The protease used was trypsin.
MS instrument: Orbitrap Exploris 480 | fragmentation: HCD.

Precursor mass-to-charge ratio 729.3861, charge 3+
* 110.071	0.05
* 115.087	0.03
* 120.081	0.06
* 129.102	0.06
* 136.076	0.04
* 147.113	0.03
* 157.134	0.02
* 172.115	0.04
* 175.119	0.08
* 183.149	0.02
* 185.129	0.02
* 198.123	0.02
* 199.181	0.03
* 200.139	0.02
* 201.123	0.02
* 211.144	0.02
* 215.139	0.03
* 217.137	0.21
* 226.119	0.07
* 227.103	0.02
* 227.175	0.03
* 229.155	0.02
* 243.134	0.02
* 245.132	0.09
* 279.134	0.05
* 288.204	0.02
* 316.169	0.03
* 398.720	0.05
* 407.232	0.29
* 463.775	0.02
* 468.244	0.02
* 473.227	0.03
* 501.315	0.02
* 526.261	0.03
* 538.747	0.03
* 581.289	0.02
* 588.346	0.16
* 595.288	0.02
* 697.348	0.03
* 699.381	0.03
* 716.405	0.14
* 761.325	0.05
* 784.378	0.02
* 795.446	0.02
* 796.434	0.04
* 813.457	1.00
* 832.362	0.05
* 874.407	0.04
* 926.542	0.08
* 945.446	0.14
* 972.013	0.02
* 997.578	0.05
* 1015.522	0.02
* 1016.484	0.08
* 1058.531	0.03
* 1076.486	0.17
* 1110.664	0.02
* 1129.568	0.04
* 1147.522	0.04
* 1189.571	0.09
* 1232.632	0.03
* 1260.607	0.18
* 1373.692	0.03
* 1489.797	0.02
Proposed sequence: MIAPFHSYELALPQSNVIR
Posterior probability: 0.99
Close rivals: none
PTMs: none
Molecular formula: C100H156N26O27S
Monoisotopic mass: 2185.1354 Da
Precursor error: +0.5 ppm
Backbone bonds with an ion: 13 of 18
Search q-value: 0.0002
Order taken from the database: M1-I2, P4-H6, Y8-E9, N16-V17
Assignments: {"110.071": "imm(H)", "120.081": "imm(F)", "136.076": "imm(Y)", "157.134": "internal IA-CO", "175.119": "y1", "183.149": "internal LP-CO", "185.129": "internal IA", "198.123": "internal PQ-CO", "211.144": "internal LP", "215.139": "internal EL-CO", "217.137": "a2", "226.119": "internal PQ", "243.134": "internal EL", "245.132": "b2", "288.204": "y2", "316.169": "b3", "398.720": "y7-NH3++", "407.232": "y7++", "463.775": "y8++", "501.315": "y4", "526.261": "internal PQSNV", "538.747": "b9++", "588.346": "y5", "595.288": "b10++", "697.348": "b6", "699.381": "y6-NH3", "716.405": "y6", "761.325": "internal PFHSYE", "784.378": "b7", "795.446": "y7-H2O", "796.434": "y7-NH3", "813.457": "y7", "926.542": "y8", "997.578": "y9", "1076.486": "b9", "1110.664": "y10", "1189.571": "b10", "1260.607": "b11", "1373.692": "b12", "1489.797": "y13"}